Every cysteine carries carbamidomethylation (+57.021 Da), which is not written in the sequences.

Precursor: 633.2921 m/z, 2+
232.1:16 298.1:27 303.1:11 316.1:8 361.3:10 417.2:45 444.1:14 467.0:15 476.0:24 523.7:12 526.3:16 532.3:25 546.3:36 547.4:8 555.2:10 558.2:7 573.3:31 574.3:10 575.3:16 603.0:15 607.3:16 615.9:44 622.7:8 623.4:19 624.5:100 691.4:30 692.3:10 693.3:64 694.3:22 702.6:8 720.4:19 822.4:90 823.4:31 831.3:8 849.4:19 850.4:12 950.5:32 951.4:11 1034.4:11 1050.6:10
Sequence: DSLQEFENAGR - 99%
Modifications: none; Molecular formula: C52H80N16O21; Calculated monoisotopic mass: 1264.5684 Da; Precursor mass error: +1.0 ppm; Matched intensity: 74%; Bonds covered: 8 of 10; From protein: GatB/YqeY domain-containing protein (HNR31_000280, A0A7V9Z3S5); Residues: 63-73; Species: Thermaerobacillus caldiproteolyticus
Annotation: 232.1 [y(2)], 303.1 [y(3)], 417.2 [y(4)], 546.3 [y(5)], 693.3 [y(6)], 822.4 [y(7)], 950.5 [y(8)], 476.0 [y(8)++], 532.3 [y(9)++], 316.1 [b(3)], 444.1 [b(4)], 573.3 [b(5)], 720.4 [b(6)], 849.4 [b(7)], 1034.4 [b(9)], 298.1 [b(3)-H2O], 555.2 [b(5)-H2O], 831.3 [b(7)-H2O], 624.5 [precursor-H2O++], 547.4 [y(5) isotope], 574.3 [b(5) isotope], 694.3 [y(6) isotope], 823.4 [y(7) isotope], 850.4 [b(7) isotope], 951.4 [y(8) isotope]

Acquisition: Taxon: Thermaerobacillus caldiproteolyticus. Sample conditions: strain: 1A02591; material: culture supernatant (secretome); medium: casein medium (0.3% casein, 0.2% yeast extract, artificial seawater, pH 7.5); time: 12 h growth at 55°C; extract: TCA/acetone precipitated proteins, trypsin digest; genome: JAEILW000000000. The digesting enzyme was trypsin. Data were collected with CID fragmentation on LTQ Orbitrap Elite. Low-resolution MS/MS; allow 0.5 m/z on fragment masses.